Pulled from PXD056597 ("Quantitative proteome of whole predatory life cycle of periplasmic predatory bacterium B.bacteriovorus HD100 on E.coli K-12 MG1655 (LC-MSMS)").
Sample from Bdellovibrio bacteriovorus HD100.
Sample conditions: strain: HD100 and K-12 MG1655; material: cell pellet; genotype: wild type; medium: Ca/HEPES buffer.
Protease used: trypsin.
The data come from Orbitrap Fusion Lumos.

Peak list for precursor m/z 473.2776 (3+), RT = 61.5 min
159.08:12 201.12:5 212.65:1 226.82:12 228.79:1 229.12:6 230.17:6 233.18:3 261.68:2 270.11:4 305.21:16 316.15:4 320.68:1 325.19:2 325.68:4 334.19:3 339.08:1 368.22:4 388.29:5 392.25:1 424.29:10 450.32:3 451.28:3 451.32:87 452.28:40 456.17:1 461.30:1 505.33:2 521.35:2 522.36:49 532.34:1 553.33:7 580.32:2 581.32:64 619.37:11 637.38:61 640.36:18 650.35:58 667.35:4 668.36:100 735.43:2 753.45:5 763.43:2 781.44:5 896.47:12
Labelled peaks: {"y1 +K[TMTpro]": 451.32, "y2 +A": 522.36, "y2^2": 261.68, "y3 +D": 637.38, "b1 +[TMTpro]-F": 452.28, "b2 +E": 581.32, "b3 +S": 668.36, "b4 +I": 781.44, "b5 +D": 896.47, "y2-17": 505.33, "y3-18": 619.37, "b3-18": 650.35, "b4-18": 763.43, "a1": 424.29, "a2": 553.33, "a3": 640.36, "a4": 753.45, "internal SI": 201.12, "internal ID": 229.12, "internal SID": 316.15, "cleaved tag": 305.21}
Leading candidate: [TMTpro]-FESIDAK[TMTpro]
Estimated confidence: confident, 98%
Calculated monoisotopic mass: 1416.8110 Da; Error: -0.0 ppm; Bond coverage: 6 of 6; From protein: Uncharacterized protein (Bd3529, Q6MHL2); Location: 143-149; Species: Bdellovibrio bacteriovorus; Neutral mass: 1416.811 Da